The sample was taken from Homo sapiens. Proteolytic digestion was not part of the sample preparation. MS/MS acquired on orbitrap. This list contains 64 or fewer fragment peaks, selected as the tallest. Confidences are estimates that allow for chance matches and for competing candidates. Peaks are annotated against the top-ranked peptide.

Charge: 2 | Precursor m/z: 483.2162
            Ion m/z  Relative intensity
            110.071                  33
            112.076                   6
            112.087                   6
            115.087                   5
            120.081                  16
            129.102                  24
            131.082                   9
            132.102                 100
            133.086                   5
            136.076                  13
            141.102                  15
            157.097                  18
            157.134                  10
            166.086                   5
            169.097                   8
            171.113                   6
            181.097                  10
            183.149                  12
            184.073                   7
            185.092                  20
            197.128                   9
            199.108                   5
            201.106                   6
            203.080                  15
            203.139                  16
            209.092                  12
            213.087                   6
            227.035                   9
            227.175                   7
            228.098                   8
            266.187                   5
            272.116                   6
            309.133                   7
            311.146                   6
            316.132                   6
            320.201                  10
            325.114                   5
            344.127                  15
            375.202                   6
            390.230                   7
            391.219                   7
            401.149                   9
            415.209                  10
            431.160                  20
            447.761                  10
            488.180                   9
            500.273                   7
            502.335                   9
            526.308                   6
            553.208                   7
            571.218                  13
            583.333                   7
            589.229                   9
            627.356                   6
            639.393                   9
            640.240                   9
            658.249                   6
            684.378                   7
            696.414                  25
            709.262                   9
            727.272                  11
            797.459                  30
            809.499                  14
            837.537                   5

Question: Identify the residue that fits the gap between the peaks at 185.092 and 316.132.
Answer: The residue matching the gap of 131.040 is methionine (M), residue mass 131.040.

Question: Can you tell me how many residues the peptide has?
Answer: Residue count: 10.

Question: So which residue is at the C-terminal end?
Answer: Leucine or isoleucine, L/I.

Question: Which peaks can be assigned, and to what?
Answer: 132.102: y1, 203.139: y2, 185.092: b2, 316.132: b3, 431.160: b4, 488.180: b5, 589.229: b6, 571.218: b6-H2O, 658.249: b7-H2O, 157.097: a2, 344.127: internal-PMD, 401.149: internal-PMDG

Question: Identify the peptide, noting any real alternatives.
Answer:
#1 SPMDGTSSAL - 99%
Likely also present: APTGHTLRL, charge 2, m/z 483.28; its peaks: 169.097: b2, 502.335: y4, 639.393: y5, 696.414: y6, 797.459: y7